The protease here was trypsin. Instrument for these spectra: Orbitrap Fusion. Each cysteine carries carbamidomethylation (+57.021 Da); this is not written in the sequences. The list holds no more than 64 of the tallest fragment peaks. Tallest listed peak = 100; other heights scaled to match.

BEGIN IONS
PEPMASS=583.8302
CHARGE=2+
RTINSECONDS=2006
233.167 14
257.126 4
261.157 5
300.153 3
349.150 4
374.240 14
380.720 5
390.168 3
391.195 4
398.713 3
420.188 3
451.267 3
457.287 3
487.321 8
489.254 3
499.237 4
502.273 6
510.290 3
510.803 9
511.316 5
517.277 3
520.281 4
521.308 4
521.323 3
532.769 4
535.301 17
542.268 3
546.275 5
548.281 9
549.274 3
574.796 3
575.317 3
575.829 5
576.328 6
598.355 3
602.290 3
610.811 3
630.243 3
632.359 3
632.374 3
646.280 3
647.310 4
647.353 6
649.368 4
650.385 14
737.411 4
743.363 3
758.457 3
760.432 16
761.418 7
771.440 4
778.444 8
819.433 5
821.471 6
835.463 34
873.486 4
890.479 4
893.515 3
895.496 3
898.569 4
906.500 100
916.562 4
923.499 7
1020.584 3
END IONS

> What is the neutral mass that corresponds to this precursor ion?
M = (m/z − 1.00728) × 2 = 1165.646 Da.

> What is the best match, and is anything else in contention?
FIAGQYINLK
ID confidence: secure, 99%

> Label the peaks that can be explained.
y3 +NLK at 374.240, y4 +I at 487.321, y5 +Y at 650.385, y6 +Q at 778.444, y7 +G at 835.463, y8 +A at 906.500, y9++ +I at 510.290, b2 +FI at 261.157, b5 +AGQ at 517.277, y6-NH3 at 761.418, a2 at 233.167, precursor-NH3++ at 575.317, internal GQY at 349.150, internal YIN at 391.195, internal AGQY at 420.188

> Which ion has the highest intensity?
The ion y8 accounts for m/z 906.500: the last 8 residues (AGQYINLK), charge 1+.